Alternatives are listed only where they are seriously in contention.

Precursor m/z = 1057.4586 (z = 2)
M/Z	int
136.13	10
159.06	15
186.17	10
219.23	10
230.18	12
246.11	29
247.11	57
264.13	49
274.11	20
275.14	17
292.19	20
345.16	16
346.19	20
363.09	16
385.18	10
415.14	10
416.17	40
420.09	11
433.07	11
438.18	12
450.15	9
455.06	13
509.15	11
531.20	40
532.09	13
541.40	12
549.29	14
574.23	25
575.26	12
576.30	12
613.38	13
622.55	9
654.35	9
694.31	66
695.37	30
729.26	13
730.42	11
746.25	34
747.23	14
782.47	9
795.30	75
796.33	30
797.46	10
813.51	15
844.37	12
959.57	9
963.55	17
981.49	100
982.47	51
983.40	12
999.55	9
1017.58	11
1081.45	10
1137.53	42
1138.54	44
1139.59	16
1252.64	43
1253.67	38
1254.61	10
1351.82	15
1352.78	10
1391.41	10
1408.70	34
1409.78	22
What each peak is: nothing assigned
Ranked matches: not identified

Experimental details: Sample source (organism): Homo sapiens. The sample: strain: U2OS; material: whole cell extract; treatment: paclitaxel (mitotic arrest); dose: 1 µg/ml; time: 18 h; extract: anti-GFP affinity purification, on-bead digest. Proteins were proteolysed with trypsin. The instrument was Orbitrap Fusion. Fragment tolerance: 0.5 m/z.